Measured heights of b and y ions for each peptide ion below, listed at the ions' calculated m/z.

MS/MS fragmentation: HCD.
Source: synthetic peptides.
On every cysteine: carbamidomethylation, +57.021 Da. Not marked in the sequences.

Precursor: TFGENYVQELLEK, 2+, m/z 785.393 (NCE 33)
147.113	29	y1
249.123	96	b2
276.155	39	y2
306.145	57	b3
389.239	55	y3
435.187	13	b4
502.324	53	y4
511.282	1	y8++
549.230	6	b5
568.303	2	y9++
631.366	45	y5
734.870	3	y12++
759.425	77	y6
811.362	4	b7
858.493	94	y7
1021.556	41	y8
1068.463	3	b9
1135.599	48	y9
1264.642	13	y10
1321.663	100	y11
1468.732	2	y12

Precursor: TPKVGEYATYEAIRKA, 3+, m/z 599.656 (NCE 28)
199.108	18	b2
218.150	11	y2
279.690	14	y5++
327.203	18	b3
344.211	11	y6++
374.251	18	y3
388.203	14	b7++
423.721	21	b8++
425.743	43	y7++
474.245	21	b9++
476.267	39	y8++
487.335	36	y4
511.785	11	y9++
555.777	4	b10++
558.372	93	y5
593.317	11	y10++
612.335	18	b6
620.298	7	b11++
686.349	36	y12++
687.415	100	y6
735.883	32	y13++
775.398	29	b7
799.930	29	y14++
846.436	36	b8
848.457	11	y15++
850.478	68	y7
947.483	29	b9
951.526	36	y8
1022.563	7	y9
1110.547	4	b10

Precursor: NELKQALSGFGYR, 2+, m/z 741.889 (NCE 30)
175.119	20	y1
244.093	65	b2
357.177	40	b3
395.204	10	y3
542.272	5	y4
563.804	30	y10++
599.294	20	y5
613.330	15	b5
620.346	30	y11++
684.367	55	b6
684.867	15	y12++
686.326	45	y6
799.410	40	y7
870.447	70	y8
998.505	100	y9
1126.600	40	y10
1239.684	10	y11

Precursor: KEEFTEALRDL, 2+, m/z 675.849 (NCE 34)
132.102	29	y1
247.129	17	y2
258.145	26	b2
387.187	26	b3
403.230	11	y3
516.314	20	y4
534.256	9	b4
587.351	54	y5
610.301	11	b10++
716.394	37	y6
817.441	80	y7
964.510	74	y8
1093.552	100	y9
1222.595	89	y10